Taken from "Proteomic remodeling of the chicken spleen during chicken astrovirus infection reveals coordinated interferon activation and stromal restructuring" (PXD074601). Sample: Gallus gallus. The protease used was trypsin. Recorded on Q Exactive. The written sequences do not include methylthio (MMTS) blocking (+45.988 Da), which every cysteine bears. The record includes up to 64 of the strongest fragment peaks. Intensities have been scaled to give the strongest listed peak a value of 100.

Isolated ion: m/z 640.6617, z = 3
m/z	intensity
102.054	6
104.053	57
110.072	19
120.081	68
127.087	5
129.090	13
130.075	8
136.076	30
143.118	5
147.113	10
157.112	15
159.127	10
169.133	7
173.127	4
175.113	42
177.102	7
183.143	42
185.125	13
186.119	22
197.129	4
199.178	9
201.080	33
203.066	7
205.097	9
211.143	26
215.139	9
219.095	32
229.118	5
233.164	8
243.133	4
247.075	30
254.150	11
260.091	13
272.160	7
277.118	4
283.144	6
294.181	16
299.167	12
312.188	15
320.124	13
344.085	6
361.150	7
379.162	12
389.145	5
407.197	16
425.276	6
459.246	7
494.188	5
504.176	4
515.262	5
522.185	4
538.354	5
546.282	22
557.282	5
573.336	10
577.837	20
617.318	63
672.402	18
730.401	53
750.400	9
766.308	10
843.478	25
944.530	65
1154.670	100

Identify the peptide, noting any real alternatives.
#1 MDSDGFLPITLIASFHR, 0.99

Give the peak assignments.
459.246 [y3 +FHR], 546.282 [y4 +S], 617.318 [y5 +A], 730.401 [y6 +I], 843.478 [y7 +L], 944.530 [y8 +T], 1154.670 [y10 +PI], 577.837 [y10^2], 247.075 [b2 +MD], 766.308 [b7], 177.102 [internal GF-28], 197.129 [internal IT-18], 203.066 [internal DS], 205.097 [internal GF], 211.143 [internal LP], 215.139 [internal IT], 254.150 [internal IAS-18], 272.160 [internal IAS], 320.124 [internal DGF], 425.276 [internal LPIT], 104.053 [Imm-M], 110.072 [Imm-H], 120.081 [Imm-F]

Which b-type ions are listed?
b2 and b7.

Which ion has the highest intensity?
It is y10 at m/z 1154.670: the last 10 residues (PITLIASFHR), charge 1+.